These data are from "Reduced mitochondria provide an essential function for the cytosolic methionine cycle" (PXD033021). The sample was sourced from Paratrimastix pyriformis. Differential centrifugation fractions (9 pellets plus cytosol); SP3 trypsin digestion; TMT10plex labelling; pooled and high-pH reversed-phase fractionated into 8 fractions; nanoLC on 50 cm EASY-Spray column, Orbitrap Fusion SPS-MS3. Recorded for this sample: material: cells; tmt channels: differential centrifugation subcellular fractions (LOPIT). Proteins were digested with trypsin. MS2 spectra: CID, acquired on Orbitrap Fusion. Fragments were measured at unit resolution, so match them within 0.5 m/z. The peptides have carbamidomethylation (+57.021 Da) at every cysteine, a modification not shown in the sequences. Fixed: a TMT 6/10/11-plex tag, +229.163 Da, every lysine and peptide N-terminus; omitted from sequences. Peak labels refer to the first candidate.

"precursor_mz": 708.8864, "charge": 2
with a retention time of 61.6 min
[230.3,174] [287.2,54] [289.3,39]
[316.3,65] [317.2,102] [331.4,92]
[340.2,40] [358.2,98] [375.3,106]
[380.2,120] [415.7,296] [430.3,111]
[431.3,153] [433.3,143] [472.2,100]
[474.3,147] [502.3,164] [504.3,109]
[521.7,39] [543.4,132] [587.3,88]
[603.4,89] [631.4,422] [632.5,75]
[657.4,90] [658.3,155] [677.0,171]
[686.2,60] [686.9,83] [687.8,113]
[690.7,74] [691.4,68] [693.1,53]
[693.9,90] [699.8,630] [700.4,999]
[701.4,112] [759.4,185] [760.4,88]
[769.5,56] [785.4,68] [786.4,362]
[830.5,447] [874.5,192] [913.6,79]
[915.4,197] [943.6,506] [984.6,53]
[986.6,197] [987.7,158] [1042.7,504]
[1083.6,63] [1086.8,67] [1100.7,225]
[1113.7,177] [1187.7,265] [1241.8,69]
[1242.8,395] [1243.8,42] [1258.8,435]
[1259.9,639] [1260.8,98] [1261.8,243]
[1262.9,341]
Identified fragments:
375.3 y3
587.3 y5
658.3 y6
786.4 y7
915.4 y8
986.6 y9
1100.7 y10
317.2 b1
431.3 b2
502.3 b3
631.4 b4
759.4 b5
830.5 b6
943.6 b7
1042.7 b8
1113.7 b9
1242.8 b10
287.2 y2-NH3
358.2 y3-NH3
769.5 y7-NH3
1083.6 y10-NH3
289.3 a1
603.4 a4
474.3 y4 or a3
699.8 prec-H2O 2+
632.5 b4 iso1
760.4 b5 iso1
987.7 y9 iso1
1243.8 b10 iso1
Assignment: SNAEQALVAER
Assignment confidence: 99%
Molecular formula: C56[13C]4H102N17[15N]O21 | Theoretical neutral mass: 1415.7571 Da | Precursor mass error: +0.8 ppm | Explained intensity: 50% | Bonds covered: 10 of 10 | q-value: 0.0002 | Organism: Paratrimastix pyriformis | Observed mass: 1415.758 Da | Residues the ladder does not order: none